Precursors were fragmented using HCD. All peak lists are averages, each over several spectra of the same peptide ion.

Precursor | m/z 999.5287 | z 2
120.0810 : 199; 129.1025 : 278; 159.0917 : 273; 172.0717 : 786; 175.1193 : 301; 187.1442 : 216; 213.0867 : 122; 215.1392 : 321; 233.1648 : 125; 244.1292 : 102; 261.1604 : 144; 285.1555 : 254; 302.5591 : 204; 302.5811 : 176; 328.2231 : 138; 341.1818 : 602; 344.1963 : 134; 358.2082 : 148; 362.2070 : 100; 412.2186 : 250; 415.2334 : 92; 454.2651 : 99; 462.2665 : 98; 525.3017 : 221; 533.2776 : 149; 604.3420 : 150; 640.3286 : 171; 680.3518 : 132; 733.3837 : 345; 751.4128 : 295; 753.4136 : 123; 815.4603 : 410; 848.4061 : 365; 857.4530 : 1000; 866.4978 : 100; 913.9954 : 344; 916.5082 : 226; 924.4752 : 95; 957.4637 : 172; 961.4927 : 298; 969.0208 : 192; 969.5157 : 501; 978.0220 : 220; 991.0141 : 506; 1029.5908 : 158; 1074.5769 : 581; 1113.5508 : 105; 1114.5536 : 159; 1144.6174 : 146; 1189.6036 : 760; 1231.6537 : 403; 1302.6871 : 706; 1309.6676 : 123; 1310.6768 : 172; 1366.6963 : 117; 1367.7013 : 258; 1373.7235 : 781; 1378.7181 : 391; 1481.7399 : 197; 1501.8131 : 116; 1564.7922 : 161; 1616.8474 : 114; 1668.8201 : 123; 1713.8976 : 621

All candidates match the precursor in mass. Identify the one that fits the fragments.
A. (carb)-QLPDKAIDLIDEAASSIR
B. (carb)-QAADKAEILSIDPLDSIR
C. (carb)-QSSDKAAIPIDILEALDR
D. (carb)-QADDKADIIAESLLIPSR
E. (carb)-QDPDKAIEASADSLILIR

It's A: (carb)-QLPDKAIDLIDEAASSIR. b and y ions matched: 19 for A, 3 for B, 3 for C, 3 for D and 3 for E.

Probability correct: 0.99
Matched peaks: 172.0717 (b(1)), 175.1193 (y(1)), 213.0867 (int PD), 244.1292 (int DK), 285.1555 (b(2)), 341.1818 (int PDK), 358.2082 (y(3)-NH3), 412.2186 (int PDKA), 454.2651 (int LPDK), 462.2665 (y(4)), 525.3017 (int PDKAI), 604.3420 (y(6)), 640.3286 (int PDKAID), 733.3837 (y(7)), 751.4128 (y(14)^2), 848.4061 (y(8)), 857.4530 (y(16)^2), 913.9954 (y(17)^2), 924.4752 (b(8)), 961.4927 (y(9)), 991.0141 (parent-NH3^2), 1074.5769 (y(10)), 1189.6036 (y(11)), 1302.6871 (y(12)), 1373.7235 (y(13)), 1501.8131 (y(14)), 1616.8474 (y(15)), 1713.8976 (y(16))